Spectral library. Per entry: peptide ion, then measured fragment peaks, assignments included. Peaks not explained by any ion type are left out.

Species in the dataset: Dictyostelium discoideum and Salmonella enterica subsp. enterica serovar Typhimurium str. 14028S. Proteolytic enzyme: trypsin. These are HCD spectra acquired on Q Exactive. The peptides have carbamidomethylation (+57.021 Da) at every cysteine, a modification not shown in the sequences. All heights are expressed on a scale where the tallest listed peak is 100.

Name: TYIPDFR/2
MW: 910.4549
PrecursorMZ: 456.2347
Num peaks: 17
120.081 3 imm(F)
136.075 8 imm(Y)
158.092 1 y1-NH3
175.119 6 y1
213.087 3 PD internal
237.123 100 a2
265.117 40 b2
267.636 7 y4++
305.159 4 y2-NH3
322.186 91 y2
360.155 1 PDF internal
420.188 1 y3-NH3
437.213 3 y3
517.240 4 y4-NH3
534.265 42 y4
647.349 21 y5
810.407 2 y6
Conf.: very high

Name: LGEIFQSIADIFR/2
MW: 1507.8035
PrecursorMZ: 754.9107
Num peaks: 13
102.055 11 imm(E)
120.080 37 imm(F)
171.112 21 b2
187.071 13 GE internal
276.133 13 FQ internal
300.155 100 b3
435.268 20 y3
550.297 12 y4
621.329 21 y5
821.443 75 y7
932.477 13 y8-NH3
949.507 82 y8
1096.578 76 y9
Conf.: very high

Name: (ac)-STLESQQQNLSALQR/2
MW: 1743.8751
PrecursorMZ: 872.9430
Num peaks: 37
101.071 18 imm(Q)
157.132 7 AL-CO internal
158.092 4 y1-NH3
159.076 7 SA internal
173.128 4 LS-CO internal
175.119 55 y1
183.113 5 LS-H2O internal
185.127 4 AL internal
187.143 39 TL-CO internal
197.128 4 TL-H2O internal
201.122 7 LS internal
213.086 58 b2-H2O
215.138 24 TL internal
216.097 21 SQ internal
228.133 5 NL internal
231.096 24 b2
243.133 22 LE internal
257.123 15 QQ internal
286.146 5 y2-NH3
303.175 52 y2
316.185 38 a3
326.169 49 b3-H2O
330.166 4 LES internal
344.181 100 b3
416.260 51 y3
473.221 53 b4
487.298 39 y4
542.241 5 b5-H2O
574.328 93 y5
687.416 29 y6
801.451 63 y7
912.476 8 y8-NH3
929.516 60 y8
1057.570 63 y9
1154.518 5 b10-NH3
1171.549 17 b10
1272.657 84 y11
Conf.: very high

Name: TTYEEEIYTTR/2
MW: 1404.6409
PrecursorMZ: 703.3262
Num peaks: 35
102.055 3 imm(E)
136.075 100 imm(Y)
158.092 2 y1-NH3
175.106 33 a2
175.121 16 y1
185.091 19 b2-H2O
203.102 29 b2
215.139 7 EI-CO internal
237.123 16 TY-CO internal
241.081 2 EE-H2O internal
243.133 2 EI internal
247.107 3 TY-H2O internal
259.092 7 EE internal
259.138 2 y2-NH3
265.117 31 TY internal
276.165 10 y2
293.112 30 YE internal
348.155 20 b3-H2O
360.185 2 y3-NH3
366.166 2 b3
372.174 3 EEI internal
377.214 19 y3
388.135 3 EEE internal
422.154 9 YEE internal
495.207 6 b4
540.277 40 y4
551.197 3 YEEE internal
653.360 34 y5
694.325 2 precursor-H2O++
782.402 37 y6
893.429 6 y7-H2O
911.443 61 y7
1022.479 11 y8-H2O
1040.486 59 y8
1203.550 57 y9
Conf.: very high

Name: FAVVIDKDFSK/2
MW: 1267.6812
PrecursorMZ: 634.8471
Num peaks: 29
120.080 81 imm(F)
129.102 37 y1-H2O
130.086 19 y1-NH3
143.117 38 AV-CO internal
147.112 25 y1
171.112 12 AV internal
171.149 18 VV-CO internal
191.117 43 a2
199.143 12 VV internal
216.134 3 y2-H2O
219.112 100 b2
234.144 7 y2
244.129 6 DK internal
270.182 5 AVV internal
318.180 36 b3
381.210 13 y3
389.251 5 a4
417.245 5 b4
426.725 6 y7++
476.258 7 y8++
478.229 4 y4-H2O
496.238 8 y4
525.792 5 y9++
561.309 4 y10++
561.809 4 y10++ iso1
624.330 13 y5
739.359 28 y6
852.443 48 y7
951.516 38 y8
Conf.: very high

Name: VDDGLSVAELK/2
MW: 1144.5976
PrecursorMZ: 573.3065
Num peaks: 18
102.055 41 imm(E)
129.102 100 y1-H2O
130.086 18 y1-NH3
147.112 68 y1
187.107 93 a2
215.102 59 b2
240.134 13 GLS-H2O internal
258.144 17 GLS internal
260.196 60 y2
288.082 19 DDG internal
389.238 14 y3
460.272 40 y4
559.338 14 y5
564.302 12 precursor-H2O++
646.373 96 y6
816.474 23 y8
931.505 74 y9
1046.523 56 y10
Conf.: very high